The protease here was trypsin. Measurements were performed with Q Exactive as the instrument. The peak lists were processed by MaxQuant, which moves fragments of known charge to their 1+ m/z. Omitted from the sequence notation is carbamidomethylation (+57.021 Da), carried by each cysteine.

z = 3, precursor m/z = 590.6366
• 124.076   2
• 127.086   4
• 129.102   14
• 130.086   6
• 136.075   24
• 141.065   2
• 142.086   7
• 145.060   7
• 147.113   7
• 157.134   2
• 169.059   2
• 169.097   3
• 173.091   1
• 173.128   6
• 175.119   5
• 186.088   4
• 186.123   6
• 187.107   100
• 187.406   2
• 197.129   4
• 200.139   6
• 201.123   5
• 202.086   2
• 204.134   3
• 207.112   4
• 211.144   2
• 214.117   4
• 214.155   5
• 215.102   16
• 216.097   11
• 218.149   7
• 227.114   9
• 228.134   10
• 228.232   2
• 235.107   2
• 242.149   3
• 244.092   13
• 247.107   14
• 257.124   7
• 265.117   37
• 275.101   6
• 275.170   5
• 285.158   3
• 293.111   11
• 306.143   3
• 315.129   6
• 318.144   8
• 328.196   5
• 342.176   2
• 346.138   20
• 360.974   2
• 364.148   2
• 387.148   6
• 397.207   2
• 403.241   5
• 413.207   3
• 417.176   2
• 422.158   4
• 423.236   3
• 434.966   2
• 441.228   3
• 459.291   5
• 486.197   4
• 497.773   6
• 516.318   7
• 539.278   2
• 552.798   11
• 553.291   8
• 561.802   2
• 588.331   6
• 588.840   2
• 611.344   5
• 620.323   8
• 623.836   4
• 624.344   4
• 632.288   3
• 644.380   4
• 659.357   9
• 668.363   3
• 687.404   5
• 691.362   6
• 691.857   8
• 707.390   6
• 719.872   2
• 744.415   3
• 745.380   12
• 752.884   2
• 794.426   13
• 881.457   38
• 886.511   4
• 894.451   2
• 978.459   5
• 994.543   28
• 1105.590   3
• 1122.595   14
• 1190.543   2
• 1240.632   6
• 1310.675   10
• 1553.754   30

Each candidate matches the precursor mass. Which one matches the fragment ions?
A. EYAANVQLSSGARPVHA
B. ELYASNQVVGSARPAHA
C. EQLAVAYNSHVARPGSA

Candidate A, EYAANVQLSSGARPVHA.

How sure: 99%
Explained peaks: 136.075 (imm(Y)), 216.097 (SGA internal), 227.114 (y2), 257.124 (AAN internal), 265.117 (a2), 275.101 (b2-H2O), 293.111 (b2), 306.143 (YAA internal), 342.176 (NVQ internal), 346.138 (b3-H2O), 364.148 (b3), 417.176 (b4-H2O), 423.236 (y4), 441.228 (y9++), 497.773 (y10++), 552.798 (y11-H2O++), 553.291 (y11-NH3++), 561.802 (y11++), 611.344 (y12++), 659.357 (y13-H2O++), 668.363 (y13++), 707.390 (y7), 794.426 (y8), 881.457 (y9), 994.543 (y10), 1105.590 (y11-NH3), 1122.595 (y11)